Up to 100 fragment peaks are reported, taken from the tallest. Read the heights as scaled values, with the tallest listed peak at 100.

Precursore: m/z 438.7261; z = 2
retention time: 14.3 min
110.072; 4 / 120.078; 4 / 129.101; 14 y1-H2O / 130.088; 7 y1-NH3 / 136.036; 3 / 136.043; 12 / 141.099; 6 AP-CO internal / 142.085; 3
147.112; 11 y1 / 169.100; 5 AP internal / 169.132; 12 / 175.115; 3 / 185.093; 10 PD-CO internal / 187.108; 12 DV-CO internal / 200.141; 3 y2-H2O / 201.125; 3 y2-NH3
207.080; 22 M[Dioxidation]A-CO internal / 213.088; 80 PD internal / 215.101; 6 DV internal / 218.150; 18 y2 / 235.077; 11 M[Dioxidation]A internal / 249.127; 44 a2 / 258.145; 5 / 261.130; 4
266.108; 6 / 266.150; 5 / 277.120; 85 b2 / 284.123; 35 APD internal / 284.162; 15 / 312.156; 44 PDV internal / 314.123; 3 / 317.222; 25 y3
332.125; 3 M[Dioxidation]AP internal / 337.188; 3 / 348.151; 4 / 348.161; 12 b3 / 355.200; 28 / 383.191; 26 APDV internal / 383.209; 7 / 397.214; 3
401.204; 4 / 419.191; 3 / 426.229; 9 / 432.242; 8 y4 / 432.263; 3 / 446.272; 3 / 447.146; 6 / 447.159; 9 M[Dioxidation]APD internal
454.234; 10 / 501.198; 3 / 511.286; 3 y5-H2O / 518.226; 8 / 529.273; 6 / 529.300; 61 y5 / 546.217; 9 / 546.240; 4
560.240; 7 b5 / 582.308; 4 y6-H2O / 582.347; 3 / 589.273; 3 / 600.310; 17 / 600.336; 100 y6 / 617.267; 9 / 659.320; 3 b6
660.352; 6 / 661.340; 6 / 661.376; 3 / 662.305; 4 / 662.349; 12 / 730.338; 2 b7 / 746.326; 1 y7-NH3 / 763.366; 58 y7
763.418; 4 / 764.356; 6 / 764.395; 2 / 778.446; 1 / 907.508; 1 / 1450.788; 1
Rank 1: LM[Dioxidation]APDVAK, 0.90
Theoretical neutral mass: 875.4423 Da
Precursor error: -5.3 ppm

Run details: The sample: organism: Mycobacterium bovis BCG; medium: Sauton medium; extract: SDS-PAGE gel band, in-gel trypsin digest. Digestion: trypsin. The peptides were measured on TripleTOF 5600.